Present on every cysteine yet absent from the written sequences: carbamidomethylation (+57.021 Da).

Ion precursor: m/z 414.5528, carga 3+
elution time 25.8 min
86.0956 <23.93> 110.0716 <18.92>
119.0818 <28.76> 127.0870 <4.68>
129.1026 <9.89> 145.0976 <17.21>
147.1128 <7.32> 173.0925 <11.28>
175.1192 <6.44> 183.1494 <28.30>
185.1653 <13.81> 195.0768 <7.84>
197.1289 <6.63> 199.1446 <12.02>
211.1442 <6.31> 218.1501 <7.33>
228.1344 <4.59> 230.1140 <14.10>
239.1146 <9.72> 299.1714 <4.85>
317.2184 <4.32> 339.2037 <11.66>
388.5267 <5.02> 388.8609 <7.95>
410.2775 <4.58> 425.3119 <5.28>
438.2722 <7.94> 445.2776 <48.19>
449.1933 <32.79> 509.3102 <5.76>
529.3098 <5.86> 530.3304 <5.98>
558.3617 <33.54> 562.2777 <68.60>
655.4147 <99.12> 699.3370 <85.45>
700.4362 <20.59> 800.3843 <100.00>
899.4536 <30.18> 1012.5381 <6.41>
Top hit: TQIVTHLCNR
Estimated confidence: 99%
Modified residues: only the fixed ones; Formula: C51H88N18O16S; Monoisotopic mass: 1240.6346 Da; Share of listed intensity explained: 48%; Bond coverage: 7 of 9; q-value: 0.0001; Measured neutral mass: 1240.637 Da
Assigned peaks: y1 (175.1192), y3 (449.1933), y4 (562.2777), y5 (699.3370), y6 (800.3843), y7 (899.4536), y8 (1012.5381), b2 (230.1140), internal TH (239.1146), imm(L/I) (86.0956), imm(H) (110.0716)
Probable second peptide in the scan: ATPIGAVAK (2+), giving y1 (147.1128), b2 (173.0925), y2 (218.1501), y3 (317.2184), y5 (445.2776), y6 (558.3617), y7 (655.4147)

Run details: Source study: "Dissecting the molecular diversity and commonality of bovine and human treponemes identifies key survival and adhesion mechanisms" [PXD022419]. Experimental condition: organism: Treponema phagedenis; material: cell pellet. Digestion protease: trypsin. Instrument | Q Exactive.